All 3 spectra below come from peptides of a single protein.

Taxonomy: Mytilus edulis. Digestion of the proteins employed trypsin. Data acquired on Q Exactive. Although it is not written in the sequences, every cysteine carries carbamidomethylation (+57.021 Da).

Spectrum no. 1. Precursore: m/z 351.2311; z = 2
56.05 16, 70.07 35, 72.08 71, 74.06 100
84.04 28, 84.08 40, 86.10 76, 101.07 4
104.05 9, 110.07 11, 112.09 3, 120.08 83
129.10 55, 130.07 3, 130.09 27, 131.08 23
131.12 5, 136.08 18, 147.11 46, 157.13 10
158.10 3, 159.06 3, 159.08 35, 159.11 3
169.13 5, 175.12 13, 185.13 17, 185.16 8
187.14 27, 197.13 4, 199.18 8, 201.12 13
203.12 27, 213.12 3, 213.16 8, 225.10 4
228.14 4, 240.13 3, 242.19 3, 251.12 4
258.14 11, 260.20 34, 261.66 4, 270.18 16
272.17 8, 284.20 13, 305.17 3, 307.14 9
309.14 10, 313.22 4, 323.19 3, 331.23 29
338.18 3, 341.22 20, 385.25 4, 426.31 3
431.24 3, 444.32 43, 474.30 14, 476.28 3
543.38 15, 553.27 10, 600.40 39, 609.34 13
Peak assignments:
147.11 → y1 +K
260.20 → y2 +L
331.23 → y3 +A
444.32 → y4 +L
543.38 → y5 +V
600.40 → y6 +G
159.08 → b2 +TG
258.14 → b3 +V
129.10 → y1-H2O
130.09 → y1-NH3
242.19 → y2-H2O
313.22 → y3-H2O
426.31 → y4-H2O
240.13 → b3-H2O
74.06 → a1
131.08 → a2
157.13 → int. LA-CO
185.13 → int. LA
185.16 → int. VL-CO
213.16 → int. VL
270.18 → int. GVL
284.20 → int. VLA
341.22 → int. GVLA
72.08 → imm V
84.08 → imm K-NH3
86.10 → imm L/I
Call: TGVLALK (prob. 99%)

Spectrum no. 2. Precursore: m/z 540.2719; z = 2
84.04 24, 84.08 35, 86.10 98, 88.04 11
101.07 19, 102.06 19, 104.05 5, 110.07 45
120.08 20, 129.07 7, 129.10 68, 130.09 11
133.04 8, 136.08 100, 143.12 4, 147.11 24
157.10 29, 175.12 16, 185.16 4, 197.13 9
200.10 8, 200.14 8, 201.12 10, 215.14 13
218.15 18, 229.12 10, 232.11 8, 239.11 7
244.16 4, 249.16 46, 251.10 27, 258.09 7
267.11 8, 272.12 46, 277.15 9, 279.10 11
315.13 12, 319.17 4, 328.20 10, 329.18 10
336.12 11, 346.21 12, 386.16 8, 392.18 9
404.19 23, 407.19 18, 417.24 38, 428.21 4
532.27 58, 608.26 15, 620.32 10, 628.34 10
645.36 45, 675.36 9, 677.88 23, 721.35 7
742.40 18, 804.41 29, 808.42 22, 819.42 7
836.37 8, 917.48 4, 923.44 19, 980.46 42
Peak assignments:
147.11 → y1 +K
218.15 → y2 +A
346.21 → y3 +Q
417.24 → y4 +A
532.27 → y5 +D
645.36 → y6 +I
808.42 → y7 +Y
923.44 → y8 +D
980.46 → y9 +G
157.10 → b2 +VG
272.12 → b3 +D
130.09 → y1-NH3
200.14 → y2-H2O
201.12 → y2-NH3
328.20 → y3-H2O
329.18 → y3-NH3
129.10 → a2
200.10 → int. AQ
229.12 → int. ID
249.16 → int. YI-CO
251.10 → int. DY-CO
277.15 → int. YI
279.10 → int. DY
315.13 → int. DAQ
336.12 → int. GDY
386.16 → int. DAQA
392.18 → int. DYI
84.04 → imm Q-NH3
84.08 → imm K-NH3
86.10 → imm L/I
88.04 → imm D
101.07 → imm Q
136.08 → imm Y
Call: VGDYIDAQAK (prob. 99%)

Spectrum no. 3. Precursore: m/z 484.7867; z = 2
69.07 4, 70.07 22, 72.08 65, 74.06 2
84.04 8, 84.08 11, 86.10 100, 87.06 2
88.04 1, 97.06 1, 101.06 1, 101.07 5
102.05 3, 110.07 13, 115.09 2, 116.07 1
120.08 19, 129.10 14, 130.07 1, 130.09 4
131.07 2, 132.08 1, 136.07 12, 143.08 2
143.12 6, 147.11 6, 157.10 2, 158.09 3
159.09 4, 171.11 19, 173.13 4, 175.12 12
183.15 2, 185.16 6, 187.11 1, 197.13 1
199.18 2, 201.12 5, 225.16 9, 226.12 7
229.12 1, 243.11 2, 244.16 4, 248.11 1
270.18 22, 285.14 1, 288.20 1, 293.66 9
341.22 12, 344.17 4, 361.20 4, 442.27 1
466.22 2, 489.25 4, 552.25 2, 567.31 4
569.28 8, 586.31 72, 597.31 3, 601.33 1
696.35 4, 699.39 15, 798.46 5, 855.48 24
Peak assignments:
175.12 → y1 +R
361.20 → y2 +W
489.25 → y3 +Q
586.31 → y4 +P
293.66 → y4++
699.39 → y5 +I
798.46 → y6 +V
855.48 → y7 +G
171.11 → b2 +IG
270.18 → b3 +V
158.09 → y1-NH3
344.17 → y2-NH3
569.28 → y4-NH3
143.12 → a2
129.10 → int. GV-CO
157.10 → int. GV
226.12 → int. PQ
70.07 → imm P
72.08 → imm V
84.04 → imm Q-NH3
86.10 → imm L/I
101.07 → imm Q
159.09 → imm W
Call: IGVIPQWR (prob. 99%)

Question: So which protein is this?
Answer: Large ribosomal subunit protein uL3m (MEDL_61899, A0A8S3V8X9).

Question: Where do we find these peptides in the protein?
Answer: TGVLALK (100-106), IGVIPQWR (107-114), VGDYIDAQAK (213-222).

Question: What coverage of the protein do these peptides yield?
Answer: The covered part amounts to 25 of 369 residues (7%).